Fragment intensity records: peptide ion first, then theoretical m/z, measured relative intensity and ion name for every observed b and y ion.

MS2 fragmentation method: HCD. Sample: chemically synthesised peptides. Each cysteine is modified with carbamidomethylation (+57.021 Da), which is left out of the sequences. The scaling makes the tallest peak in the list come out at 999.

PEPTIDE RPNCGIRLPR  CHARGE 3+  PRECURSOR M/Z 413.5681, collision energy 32
541.798 / 999 y9^2+;
175.119 / 415 y1;
272.172 / 248 y2;
585.256 / 240 b5;
427.724 / 231 b7^2+;
385.256 / 186 y3;
254.161 / 138 b2;
493.272 / 134 y8^2+;
368.204 / 93 b3;
698.340 / 80 b6;
484.266 / 72 b8^2+;
532.793 / 49 b9^2+;
528.235 / 43 b4;
436.250 / 35 y7^2+;
356.235 / 26 y6^2+;
271.182 / 21 y4^2+;
264.621 / 20 b4^2+

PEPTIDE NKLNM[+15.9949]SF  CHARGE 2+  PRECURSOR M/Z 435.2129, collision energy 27
166.086 / 999 y1;
253.118 / 599 y2;
470.272 / 399 b4;
309.157 / 392 b5^2+;
243.145 / 300 b2;
356.229 / 275 b3;
617.308 / 260 b5;
704.340 / 232 b6;
400.154 / 139 y3;
755.376 / 91 y6;
514.197 / 78 y4;
627.281 / 56 y5;
352.673 / 56 b6^2+;
235.640 / 19 b4^2+

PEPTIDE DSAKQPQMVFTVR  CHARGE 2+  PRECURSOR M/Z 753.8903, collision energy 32
977.524 / 999 y8;
1105.582 / 223 y9;
530.257 / 217 b5;
402.198 / 60 b4;
522.303 / 54 y4;
175.119 / 53 y1;
752.412 / 40 y6;
880.471 / 32 y7;
621.372 / 31 y5;
617.342 / 30 y10^2+;
375.235 / 24 y3;
203.066 / 24 b2;
1233.677 / 23 y10;
489.265 / 18 y8^2+;
274.103 / 13 b3;
652.861 / 12 y11^2+;
696.377 / 10 y12^2+;
274.187 / 8 y2;
985.477 / 4 b9;
553.295 / 4 y9^2+;
755.368 / 4 b7;
627.310 / 4 b6;
886.409 / 3 b8

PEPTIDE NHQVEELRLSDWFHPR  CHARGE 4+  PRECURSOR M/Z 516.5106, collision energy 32
272.172 / 999 y2;
409.231 / 950 y3;
252.109 / 705 b2;
661.328 / 639 b11^2+;
556.299 / 463 y4;
175.119 / 434 y1;
442.907 / 418 y10^3+;
792.900 / 396 y12^2+;
371.693 / 390 y5^2+;
205.119 / 244 y3^2+;
754.368 / 221 b12^2+;
663.857 / 195 y10^2+;
728.378 / 166 y11^2+;
380.168 / 161 b3;
742.378 / 137 y5;
561.958 / 131 y13^3+;
529.264 / 127 y8^2+;
278.653 / 117 y4^2+;
485.921 / 110 y11^3+;
737.321 / 110 b6;
479.236 / 103 b4;
528.935 / 84 y12^3+;
827.902 / 63 b13^2+;
842.434 / 57 y13^2+;
608.279 / 56 b5;
429.206 / 56 y6^2+;
604.644 / 55 y14^3+;
472.722 / 45 y7^2+

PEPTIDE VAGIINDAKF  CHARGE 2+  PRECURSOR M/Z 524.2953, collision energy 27
877.478 / 999 y8;
707.372 / 715 y6;
171.113 / 476 b2;
948.515 / 411 y9;
228.134 / 274 b3;
594.288 / 250 y5;
341.218 / 158 b4;
294.181 / 92 y2;
365.218 / 84 y3;
820.456 / 84 y7;
166.086 / 72 y1;
480.245 / 59 y4;
474.761 / 44 y9^2+;
454.302 / 35 b5;
354.190 / 19 y6^2+;
410.732 / 19 y7^2+;
683.372 / 18 b7;
754.409 / 18 b8;
439.243 / 15 y8^2+;
882.504 / 14 b9;
441.756 / 4 b9^2+

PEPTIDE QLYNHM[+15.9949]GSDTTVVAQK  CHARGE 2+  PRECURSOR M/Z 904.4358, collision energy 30
346.208 / 999 y3;
445.277 / 606 y4;
275.171 / 453 y2;
1005.521 / 395 y10;
147.113 / 333 y1;
783.865 / 266 y14^2+;
746.441 / 245 y7;
1152.557 / 234 y11;
645.311 / 204 y12^2+;
656.315 / 186 b5;
632.767 / 171 b11^2+;
682.301 / 100 b12^2+;
242.150 / 86 b2;
702.333 / 86 y13^2+;
803.350 / 78 b6;
1289.615 / 76 y12;
840.406 / 75 y15^2+;
767.354 / 71 b14^2+;
582.243 / 56 b10^2+;
405.213 / 55 b3;
544.345 / 52 y5